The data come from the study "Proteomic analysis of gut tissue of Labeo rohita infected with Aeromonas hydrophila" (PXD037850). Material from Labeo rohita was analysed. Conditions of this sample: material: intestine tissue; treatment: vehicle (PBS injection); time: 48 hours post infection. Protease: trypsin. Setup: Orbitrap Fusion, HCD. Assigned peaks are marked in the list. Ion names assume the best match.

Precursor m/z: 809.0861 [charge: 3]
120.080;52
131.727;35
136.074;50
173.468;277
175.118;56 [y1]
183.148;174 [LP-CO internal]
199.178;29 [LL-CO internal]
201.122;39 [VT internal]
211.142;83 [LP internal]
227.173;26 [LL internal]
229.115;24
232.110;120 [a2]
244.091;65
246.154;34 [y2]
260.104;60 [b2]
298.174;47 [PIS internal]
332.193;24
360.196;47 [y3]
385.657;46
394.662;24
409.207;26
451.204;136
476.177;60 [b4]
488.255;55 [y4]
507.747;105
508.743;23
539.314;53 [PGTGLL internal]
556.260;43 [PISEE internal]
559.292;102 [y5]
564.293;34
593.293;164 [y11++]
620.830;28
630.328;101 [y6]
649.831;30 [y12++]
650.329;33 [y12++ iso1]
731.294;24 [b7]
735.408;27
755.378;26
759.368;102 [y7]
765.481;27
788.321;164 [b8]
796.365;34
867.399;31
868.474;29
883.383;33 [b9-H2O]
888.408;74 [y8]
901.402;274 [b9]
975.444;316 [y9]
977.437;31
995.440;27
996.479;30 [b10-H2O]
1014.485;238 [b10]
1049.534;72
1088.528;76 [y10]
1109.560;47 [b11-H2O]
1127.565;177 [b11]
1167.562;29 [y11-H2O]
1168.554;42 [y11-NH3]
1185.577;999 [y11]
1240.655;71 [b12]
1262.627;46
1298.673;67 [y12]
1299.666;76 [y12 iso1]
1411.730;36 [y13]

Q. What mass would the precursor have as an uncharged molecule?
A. 2424.236 Da; that is (m/z − 1.00728) times 3.

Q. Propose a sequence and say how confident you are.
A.
  C(+57.02)VTDPGTGLLLLPISEEAAQNAR (prob. 99%)

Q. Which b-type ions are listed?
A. b2, b4, b7, b8, b9, b10, b11 and b12.

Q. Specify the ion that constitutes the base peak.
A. The ion y11 accounts for m/z 1185.577: the last 11 residues (PISEEAAQNAR), charge 1+.